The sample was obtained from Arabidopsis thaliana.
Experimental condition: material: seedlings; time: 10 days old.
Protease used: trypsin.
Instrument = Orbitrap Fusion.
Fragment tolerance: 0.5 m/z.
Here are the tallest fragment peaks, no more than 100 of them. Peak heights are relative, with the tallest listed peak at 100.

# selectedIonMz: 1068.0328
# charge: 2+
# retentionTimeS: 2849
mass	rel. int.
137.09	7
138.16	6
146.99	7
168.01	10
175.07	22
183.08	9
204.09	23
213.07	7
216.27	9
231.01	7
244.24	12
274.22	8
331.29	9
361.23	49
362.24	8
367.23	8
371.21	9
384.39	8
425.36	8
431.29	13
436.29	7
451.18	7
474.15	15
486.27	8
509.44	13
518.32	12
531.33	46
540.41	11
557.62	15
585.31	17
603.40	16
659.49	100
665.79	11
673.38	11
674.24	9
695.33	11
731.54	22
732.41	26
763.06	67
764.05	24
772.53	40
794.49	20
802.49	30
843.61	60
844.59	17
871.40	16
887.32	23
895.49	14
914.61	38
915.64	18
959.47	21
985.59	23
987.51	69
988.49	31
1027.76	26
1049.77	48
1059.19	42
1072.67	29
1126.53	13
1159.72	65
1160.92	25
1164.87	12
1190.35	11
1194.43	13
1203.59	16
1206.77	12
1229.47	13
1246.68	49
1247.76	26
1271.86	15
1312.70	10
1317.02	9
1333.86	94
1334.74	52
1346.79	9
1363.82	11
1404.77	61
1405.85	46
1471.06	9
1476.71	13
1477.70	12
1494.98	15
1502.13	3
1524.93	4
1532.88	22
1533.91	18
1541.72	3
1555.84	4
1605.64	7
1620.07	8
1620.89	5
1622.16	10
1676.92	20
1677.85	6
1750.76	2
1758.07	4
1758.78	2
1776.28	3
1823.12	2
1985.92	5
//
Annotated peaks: 659.49 y6+, 1333.86 y14+, 1159.72 y12+, 1404.77 y15+, 843.61 y8+, 1334.74 y14+ isotope, 361.23 y3+, 1246.68 y13+, 531.33 y5+, 1405.85 y15+ isotope, 1059.19 parent-H2O++, 772.53 y7+, 914.61 y9+, 802.49 b8+, 1072.67 y11+, 1247.76 y13+ isotope, 985.59 y10+, 175.07 y1+, 1532.88 y16+, 959.47 b10-NH3+, 1676.92 y18+, 915.64 y9+ isotope, 1533.91 y16+ isotope, 844.59 y8+ isotope, 585.31 b6-H2O+, 603.40 b6+, 871.40 b9-H2O+, 1203.59 b13-H2O+, 431.29 a4+, 1476.71 b16+, 1477.70 b16+ isotope, 183.08 b2-H2O+, 362.24 y3+ isotope, 274.22 y2+, 1620.07 y17+, 1677.85 y18+ isotope, 1620.89 y17+ isotope, 1758.07 b19-NH3+
What it could be:
1) VTEEGSQASSSSAAAIQGLSVR | 99%
Modified residues: none; Elemental formula: C86H147N27O36; Theoretical neutral mass: 2134.0502 Da; Share of listed intensity explained: 57%; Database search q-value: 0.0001; Stretches of unproven order: V1-E4, G18-L19